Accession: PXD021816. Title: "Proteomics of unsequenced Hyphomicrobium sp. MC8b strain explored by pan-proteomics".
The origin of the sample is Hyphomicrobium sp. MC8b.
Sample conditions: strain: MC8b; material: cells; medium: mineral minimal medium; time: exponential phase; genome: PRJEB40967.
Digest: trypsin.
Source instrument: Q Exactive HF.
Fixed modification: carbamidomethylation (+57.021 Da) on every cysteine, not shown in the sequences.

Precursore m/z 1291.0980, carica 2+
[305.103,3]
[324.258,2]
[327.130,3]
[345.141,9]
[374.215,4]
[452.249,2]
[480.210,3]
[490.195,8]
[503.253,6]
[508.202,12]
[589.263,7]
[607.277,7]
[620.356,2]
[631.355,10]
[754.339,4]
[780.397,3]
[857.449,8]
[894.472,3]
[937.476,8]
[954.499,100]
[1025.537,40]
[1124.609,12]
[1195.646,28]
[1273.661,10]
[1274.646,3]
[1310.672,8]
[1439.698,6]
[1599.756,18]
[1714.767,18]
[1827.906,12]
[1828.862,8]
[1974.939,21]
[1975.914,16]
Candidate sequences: {"SAADYVFLDCEDAVAPPEKEQAR": "very high, 99%"}
Chemical formula: C111H169N29O40S | Monoisotopic mass: 2580.1802 Da | Error: +0.5 ppm | Intensity explained: 85% | Bonds covered: 16 of 22 | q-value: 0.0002
Ion assignments:
[305.103,3] [unassigned]
[324.258,2] [unassigned]
[327.130,3] [b4-H2O]
[345.141,9] [b4]
[374.215,4] [y3]
[452.249,2] [internal PPEK]
[480.210,3] [a5]
[490.195,8] [b5-H2O]
[503.253,6] [y4]
[508.202,12] [b5]
[589.263,7] [b6-H2O]
[607.277,7] [b6]
[620.356,2] [unassigned]
[631.355,10] [y5]
[754.339,4] [b7]
[780.397,3] [unassigned]
[857.449,8] [y7]
[894.472,3] [unassigned]
[937.476,8] [y8-NH3]
[954.499,100] [y8]
[1025.537,40] [y9]
[1124.609,12] [y10]
[1195.646,28] [y11]
[1273.661,10] [unassigned]
[1274.646,3] [unassigned]
[1310.672,8] [y12]
[1439.698,6] [y13]
[1599.756,18] [y14]
[1714.767,18] [y15]
[1827.906,12] [unassigned]
[1828.862,8] [unassigned]
[1974.939,21] [y17]
[1975.914,16] [unassigned]